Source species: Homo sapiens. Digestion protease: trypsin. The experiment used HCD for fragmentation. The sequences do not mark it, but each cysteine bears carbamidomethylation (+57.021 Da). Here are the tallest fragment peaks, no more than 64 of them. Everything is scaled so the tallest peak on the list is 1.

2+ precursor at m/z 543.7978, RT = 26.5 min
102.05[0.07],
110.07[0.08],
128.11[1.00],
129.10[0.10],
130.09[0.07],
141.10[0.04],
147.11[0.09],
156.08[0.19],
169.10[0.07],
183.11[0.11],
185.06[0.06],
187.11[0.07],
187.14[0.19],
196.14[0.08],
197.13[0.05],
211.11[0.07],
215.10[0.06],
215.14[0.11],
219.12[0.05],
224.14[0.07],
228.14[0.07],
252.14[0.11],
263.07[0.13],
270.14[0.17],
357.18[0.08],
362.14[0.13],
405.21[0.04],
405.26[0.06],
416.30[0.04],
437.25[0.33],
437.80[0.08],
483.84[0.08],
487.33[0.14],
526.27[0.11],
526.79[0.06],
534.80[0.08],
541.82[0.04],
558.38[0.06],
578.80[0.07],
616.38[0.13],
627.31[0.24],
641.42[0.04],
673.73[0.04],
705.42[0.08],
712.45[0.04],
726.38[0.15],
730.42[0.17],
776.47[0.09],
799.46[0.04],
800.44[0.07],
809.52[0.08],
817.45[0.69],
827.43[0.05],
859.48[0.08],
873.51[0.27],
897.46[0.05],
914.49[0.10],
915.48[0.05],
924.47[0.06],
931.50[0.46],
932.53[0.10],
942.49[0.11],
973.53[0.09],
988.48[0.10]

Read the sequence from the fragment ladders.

With m/z 543.7978 and charge 2+, the precursor has a neutral mass of 1085.581 Da.

The y series goes from the C-terminus, and its starting value is water plus a proton (19.018):
y1 147.11: +128.09 = K
y3 416.30: +269.19 = possibly L/I + R
y4 487.33: +71.03 = A
y5 616.38: +129.05 = E
y6 730.42: +114.04 = N
y7 817.45: +87.03 = S
y8 931.50: +114.05 = N
The whole peptide (MH+) lies 155.09 above the last y ion, matching L/I with the terminal +42.01

b fragments, read from the N-terminus, starting with one proton (1.007):
b ion 270.14: +269.13 = an unresolved gap
b ion 357.18: +87.04 = S

These steps get as far as [+42.0106]-LNSNEA<gap 269.19>K, leaving the gaps open. Mass does not tell L from I, so L stands for either.

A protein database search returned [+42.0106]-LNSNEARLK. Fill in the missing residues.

The gap of 269.19 is RL, calculated 269.185.
Peptide mass: 1085.583 Da (calculated).

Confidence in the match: 99%
Assignments:
immonium E: 102.05
a1: 128.11
y1-H2O: 129.10
y1-NH3: 130.09
y1: 147.11
b2-H2O: 252.14
b2: 270.14
b3: 357.18
y3: 416.30
y4: 487.33
precursor-H2O 2+: 534.80
y5: 616.38
y6: 730.42
y7: 817.45
y8: 931.50